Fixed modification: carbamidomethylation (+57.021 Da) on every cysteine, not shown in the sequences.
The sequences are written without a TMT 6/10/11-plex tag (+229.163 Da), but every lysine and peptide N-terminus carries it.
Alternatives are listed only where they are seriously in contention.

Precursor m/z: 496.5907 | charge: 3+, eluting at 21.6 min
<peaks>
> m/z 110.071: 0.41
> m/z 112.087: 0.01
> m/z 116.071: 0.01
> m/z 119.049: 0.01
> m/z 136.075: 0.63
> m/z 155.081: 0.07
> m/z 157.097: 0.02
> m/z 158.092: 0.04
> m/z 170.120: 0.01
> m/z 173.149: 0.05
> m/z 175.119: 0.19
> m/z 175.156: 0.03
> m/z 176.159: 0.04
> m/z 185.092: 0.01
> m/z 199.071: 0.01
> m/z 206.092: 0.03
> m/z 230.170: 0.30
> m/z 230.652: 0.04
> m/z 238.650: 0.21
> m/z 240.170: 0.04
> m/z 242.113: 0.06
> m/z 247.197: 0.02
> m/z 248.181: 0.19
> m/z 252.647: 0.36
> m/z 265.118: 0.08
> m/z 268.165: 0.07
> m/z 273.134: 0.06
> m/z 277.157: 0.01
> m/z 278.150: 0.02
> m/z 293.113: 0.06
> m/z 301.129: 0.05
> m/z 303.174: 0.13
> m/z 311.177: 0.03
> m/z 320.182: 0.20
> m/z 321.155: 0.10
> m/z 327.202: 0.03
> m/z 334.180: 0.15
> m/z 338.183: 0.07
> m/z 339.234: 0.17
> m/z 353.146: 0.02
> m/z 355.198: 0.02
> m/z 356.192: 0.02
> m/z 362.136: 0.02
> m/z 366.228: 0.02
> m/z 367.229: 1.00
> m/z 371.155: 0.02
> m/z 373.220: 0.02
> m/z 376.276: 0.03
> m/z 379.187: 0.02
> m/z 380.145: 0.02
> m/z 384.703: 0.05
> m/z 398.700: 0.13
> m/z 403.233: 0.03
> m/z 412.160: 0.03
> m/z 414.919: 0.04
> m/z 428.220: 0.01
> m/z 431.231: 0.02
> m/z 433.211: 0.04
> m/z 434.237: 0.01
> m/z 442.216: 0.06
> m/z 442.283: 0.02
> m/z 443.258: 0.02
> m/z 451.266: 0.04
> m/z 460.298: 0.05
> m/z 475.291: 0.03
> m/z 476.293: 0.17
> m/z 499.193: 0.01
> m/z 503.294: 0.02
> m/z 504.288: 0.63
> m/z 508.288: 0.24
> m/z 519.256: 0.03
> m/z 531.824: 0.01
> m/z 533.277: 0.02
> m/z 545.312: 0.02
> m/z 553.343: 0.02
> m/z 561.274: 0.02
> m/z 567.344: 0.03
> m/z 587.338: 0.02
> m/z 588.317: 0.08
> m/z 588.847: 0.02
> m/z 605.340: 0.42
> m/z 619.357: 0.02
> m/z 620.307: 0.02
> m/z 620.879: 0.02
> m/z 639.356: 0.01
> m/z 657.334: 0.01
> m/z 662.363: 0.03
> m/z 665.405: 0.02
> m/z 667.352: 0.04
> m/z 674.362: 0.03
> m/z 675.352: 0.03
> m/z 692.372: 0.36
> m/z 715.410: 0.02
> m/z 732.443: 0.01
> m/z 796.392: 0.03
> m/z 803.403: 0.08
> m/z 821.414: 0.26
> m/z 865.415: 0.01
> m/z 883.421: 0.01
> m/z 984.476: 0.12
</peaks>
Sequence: HHYESPGIYR - 0.99
Protein match: VPS10 domain-containing receptor SorCS2 (Sorcs2, Q9EPR5)
Protein's organism: Mus musculus
Explained peaks: 367.23: b1, 136.08: Imm-Y, 504.29: b2, 605.34: y5, 110.07: Imm-H, 692.37: y6, 252.65: b2²⁺, 230.17: whole tag, 821.41: y7, 508.29: y4, 175.12: y1, 339.23: a1, 476.29: a2, 334.18: b3²⁺, 303.17: y5²⁺, 398.70: b4²⁺, 984.48: y8, 321.16: y2-NH3, 588.32: y5-NH3, 803.40: y7-H2O, 265.12: internal YE-CO, 268.17: internal PGI, 338.18: y2, 155.08: internal PG, 273.13: internal HY-CO, 293.11: internal YE, 442.22: b5²⁺, 242.11: internal SPG, 301.13: internal HY, 451.27: y3, 433.21: b5-H2O²⁺, 158.09: y1-NH3, 667.35: b3, 796.39: b4, 675.35: y6-NH3, 674.36: y6-H2O, 519.26: b7²⁺, 431.23: internal PGIY, 355.20: internal SPGI, 157.10: internal SP-CO, 380.15: internal YES, 362.14: internal YES-H2O, 561.27: y9²⁺, 371.16: internal ESPG, 865.42: b5-H2O, 434.24: y3-NH3, 657.33: b9²⁺, 639.36: a3, 112.09: Imm-R-NH3, 185.09: internal SP, 883.42: b5, 277.16: internal IY

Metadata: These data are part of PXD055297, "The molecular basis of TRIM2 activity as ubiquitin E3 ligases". Species listed for the study: Homo sapiens and Mus musculus. Proteolysis was carried out with trypsin. Fragmentation by HCD.